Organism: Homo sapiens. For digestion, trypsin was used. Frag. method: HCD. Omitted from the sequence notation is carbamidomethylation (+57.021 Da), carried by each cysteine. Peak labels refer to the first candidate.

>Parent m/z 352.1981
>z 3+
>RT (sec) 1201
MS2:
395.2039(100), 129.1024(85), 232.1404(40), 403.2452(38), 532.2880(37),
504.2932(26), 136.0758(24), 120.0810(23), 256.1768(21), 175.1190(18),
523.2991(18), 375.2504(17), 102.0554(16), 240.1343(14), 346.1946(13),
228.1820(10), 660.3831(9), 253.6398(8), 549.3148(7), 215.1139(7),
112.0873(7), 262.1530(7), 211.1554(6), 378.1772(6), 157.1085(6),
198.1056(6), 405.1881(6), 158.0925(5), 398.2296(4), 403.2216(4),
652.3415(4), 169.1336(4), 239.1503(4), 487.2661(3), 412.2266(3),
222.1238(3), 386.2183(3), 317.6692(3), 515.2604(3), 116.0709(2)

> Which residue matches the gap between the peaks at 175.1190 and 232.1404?
Delta = 57.0214; match: glycine (G) (residue mass 57.0215).

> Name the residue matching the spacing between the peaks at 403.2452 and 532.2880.
It works out to 129.0428, which fits glutamate (E) (residue mass 129.0426).

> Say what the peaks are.
175.1190 y1 | 232.1404 y2 | 395.2039 y3 | 198.1056 y3++ | 523.2991 y4 | 262.1530 y4++ | 652.3415 y5 | 256.1768 b2 | 403.2452 b3 | 532.2880 b4 | 660.3831 b5 | 412.2266 b6++ | 157.1085 y1-H2O | 158.0925 y1-NH3 | 215.1139 y2-NH3 | 378.1772 y3-NH3 | 253.6398 y4-NH3++ | 317.6692 y5-H2O++ | 239.1503 b2-NH3 | 120.0810 b2-NH3++ | 386.2183 b3-NH3 | 515.2604 b4-NH3 | 403.2216 b6-H2O++ | 228.1820 a2 | 375.2504 a3 | 504.2932 a4 | 346.1946 parent-H2O+++ | 102.0554 imm(E) | 112.0873 imm(R-NH3) | 136.0758 imm(Y)

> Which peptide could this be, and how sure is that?
RVFEKYGR (confidence 0.99)

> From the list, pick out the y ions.
y1, y2, y3, y4 and y5.

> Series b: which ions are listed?
b2, b3, b4, b5 and b6.